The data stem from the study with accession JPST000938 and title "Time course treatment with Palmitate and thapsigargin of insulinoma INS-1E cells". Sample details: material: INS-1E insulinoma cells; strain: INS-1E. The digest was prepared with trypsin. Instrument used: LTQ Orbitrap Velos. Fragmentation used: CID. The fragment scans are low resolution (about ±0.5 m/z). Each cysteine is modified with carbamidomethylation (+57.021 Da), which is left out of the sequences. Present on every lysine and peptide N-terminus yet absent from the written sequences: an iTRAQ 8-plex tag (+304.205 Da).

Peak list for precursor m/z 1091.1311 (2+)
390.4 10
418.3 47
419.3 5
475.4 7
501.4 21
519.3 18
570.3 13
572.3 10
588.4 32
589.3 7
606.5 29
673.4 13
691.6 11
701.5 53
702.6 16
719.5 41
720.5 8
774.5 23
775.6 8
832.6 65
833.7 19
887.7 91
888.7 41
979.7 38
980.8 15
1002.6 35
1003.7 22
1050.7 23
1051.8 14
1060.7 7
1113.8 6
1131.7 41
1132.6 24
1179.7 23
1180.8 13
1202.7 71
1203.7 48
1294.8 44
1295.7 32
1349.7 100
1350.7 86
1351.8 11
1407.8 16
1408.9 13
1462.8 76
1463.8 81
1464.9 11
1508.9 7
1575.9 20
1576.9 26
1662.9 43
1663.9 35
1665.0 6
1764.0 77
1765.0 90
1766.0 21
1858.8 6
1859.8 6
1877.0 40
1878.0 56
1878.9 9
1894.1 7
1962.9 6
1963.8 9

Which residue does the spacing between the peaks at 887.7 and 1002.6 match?
A difference of 114.9 is observed; it matches aspartate (D), residue mass 115.0.

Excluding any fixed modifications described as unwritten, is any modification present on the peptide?
No, there is none to report.

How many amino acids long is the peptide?
Residue count: 17.

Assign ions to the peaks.
a1 (390.4), b1 (418.3), b1 13C (419.3), b2-18 (501.4), b2 (519.3), y5 (572.3), b3-18 (588.4), b3-18 13C (589.3), b3 (606.5), y6 (673.4), a4 (691.6), b4-18 (701.5), b4-18 13C (702.6), b4 (719.5), b4 13C (720.5), y7 (774.5), y7 13C (775.6), b5 (832.6), b5 13C (833.7), y8 (887.7), y8 13C (888.7), b6 (979.7), b6 13C (980.8), y9 (1002.6), y9 13C (1003.7), b7 (1050.7), b7 13C (1051.8), y10-18 (1113.8), y10 (1131.7), y10 13C (1132.6), b8 (1179.7), b8 13C (1180.8), y11 (1202.7), y11 13C (1203.7), b9 (1294.8), b9 13C (1295.7), y12 (1349.7), y12 13C (1350.7), b10 (1407.8), b10 13C (1408.9), y13 (1462.8), y13 13C (1463.8), b11 (1508.9), y14 (1575.9), y15 (1662.9), y15 13C (1663.9), y16 (1764.0), y16 13C (1765.0), b15-17 (1877.0), b15-17 13C (1878.0), b15 (1894.1)

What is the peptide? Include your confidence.
1) LTSIIFAEDITTGQVLR, 90%

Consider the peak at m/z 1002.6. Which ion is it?
m/z 1002.6: y9, the last 9 residues (DITTGQVLR), charge 1+.

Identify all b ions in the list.
b1, b2, b3, b4, b5, b6, b7, b8, b9, b10, b11 and b15.